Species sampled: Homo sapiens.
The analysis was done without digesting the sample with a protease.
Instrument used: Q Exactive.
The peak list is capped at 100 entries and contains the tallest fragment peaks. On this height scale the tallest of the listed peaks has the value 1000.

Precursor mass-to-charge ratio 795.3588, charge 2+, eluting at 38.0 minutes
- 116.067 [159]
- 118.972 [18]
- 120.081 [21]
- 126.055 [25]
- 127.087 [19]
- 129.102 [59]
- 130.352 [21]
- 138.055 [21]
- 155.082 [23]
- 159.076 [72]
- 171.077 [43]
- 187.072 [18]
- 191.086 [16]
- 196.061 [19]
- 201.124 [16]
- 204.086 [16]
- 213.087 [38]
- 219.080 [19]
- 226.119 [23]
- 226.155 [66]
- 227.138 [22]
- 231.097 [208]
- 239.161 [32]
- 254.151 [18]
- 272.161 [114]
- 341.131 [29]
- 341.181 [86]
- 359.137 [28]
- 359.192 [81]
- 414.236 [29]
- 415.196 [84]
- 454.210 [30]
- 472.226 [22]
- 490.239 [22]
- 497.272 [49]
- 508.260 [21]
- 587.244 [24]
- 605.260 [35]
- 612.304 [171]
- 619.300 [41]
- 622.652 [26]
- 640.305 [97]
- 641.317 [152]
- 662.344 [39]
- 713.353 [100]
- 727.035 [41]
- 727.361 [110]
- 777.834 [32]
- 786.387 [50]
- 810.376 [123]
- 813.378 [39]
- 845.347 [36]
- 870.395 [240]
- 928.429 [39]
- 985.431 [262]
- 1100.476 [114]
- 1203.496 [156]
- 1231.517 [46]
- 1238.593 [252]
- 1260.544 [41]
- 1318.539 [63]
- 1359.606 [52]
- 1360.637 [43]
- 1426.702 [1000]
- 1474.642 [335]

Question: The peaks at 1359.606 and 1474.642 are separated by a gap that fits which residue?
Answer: They sit 115.036 apart, and that matches aspartate (D) (residue mass 115.027).

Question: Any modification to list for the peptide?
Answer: No, there is none to report.

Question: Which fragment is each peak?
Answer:
m/z 231.097: y2
m/z 727.361: y7
m/z 928.429: y10
m/z 1100.476: y12
m/z 1231.517: y13
m/z 1318.539: y14
m/z 159.076: b2
m/z 272.161: b3
m/z 359.192: b4
m/z 490.239: b5
m/z 605.260: b6
m/z 1260.544: b14
m/z 1359.606: b15
m/z 1474.642: b16
m/z 213.087: y2-H2O
m/z 612.304: y6-H2O
m/z 254.151: b3-H2O
m/z 341.181: b4-H2O
m/z 472.226: b5-H2O
m/z 587.244: b6-H2O
m/z 845.347: b10-H2O
m/z 497.272: int(PKGDV)

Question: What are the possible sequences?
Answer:
1. TGLSMDGGGSPKGDVDP - 0.99

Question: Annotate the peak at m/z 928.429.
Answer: The peak at m/z 928.429 belongs to y10, i.e. the last 10 residues (GGSPKGDVDP), charge 1+.

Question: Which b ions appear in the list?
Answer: b2, b3, b4, b5, b6, b14, b15 and b16.